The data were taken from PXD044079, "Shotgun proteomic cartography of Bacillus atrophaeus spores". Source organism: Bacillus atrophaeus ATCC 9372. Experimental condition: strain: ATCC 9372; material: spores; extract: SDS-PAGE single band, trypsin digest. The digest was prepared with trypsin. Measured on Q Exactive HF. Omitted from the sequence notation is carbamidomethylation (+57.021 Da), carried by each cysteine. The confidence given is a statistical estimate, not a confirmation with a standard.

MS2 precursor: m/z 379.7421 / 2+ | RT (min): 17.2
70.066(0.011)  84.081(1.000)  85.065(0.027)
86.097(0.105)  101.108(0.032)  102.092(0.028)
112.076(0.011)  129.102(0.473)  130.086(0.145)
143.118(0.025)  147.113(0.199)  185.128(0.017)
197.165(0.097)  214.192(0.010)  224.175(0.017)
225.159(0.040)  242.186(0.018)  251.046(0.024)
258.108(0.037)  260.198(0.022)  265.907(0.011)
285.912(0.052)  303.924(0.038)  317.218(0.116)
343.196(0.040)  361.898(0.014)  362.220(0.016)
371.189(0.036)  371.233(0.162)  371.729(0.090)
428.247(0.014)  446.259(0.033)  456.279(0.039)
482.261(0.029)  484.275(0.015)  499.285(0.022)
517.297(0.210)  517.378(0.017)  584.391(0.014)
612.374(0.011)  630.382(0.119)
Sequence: KLAEGIK
Conf.: 99%
Other contenders: none found
Mods: none; Molecular formula: C34H63N9O10; Theoretical neutral mass: 757.4698 Da; Share of listed intensity explained: 83%; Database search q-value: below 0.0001; Protein's organism: Bacillus atrophaeus; Neutral mass: 757.470 Da
Ion assignments: immonium K-NH3 = 84.081; y1-H2O+ = 129.102; y5+ = 517.297; y1+ = 147.113; prec-NH3++ = 371.233; y1-NH3+ = 130.086; y6+ = 630.382; y3+ = 317.218; immonium L/I = 86.097; b2-NH3+ = 225.159; AEG internal = 258.108; LAEG internal = 371.189; y4+ = 446.259; a1+ = 101.108; b5-NH3+ = 482.261; b5+ = 499.285; y2+ = 260.198; b2+ = 242.186; b2-H2O+ = 224.175; y4-H2O+ = 428.247; b6+ = 612.374; a2+ = 214.192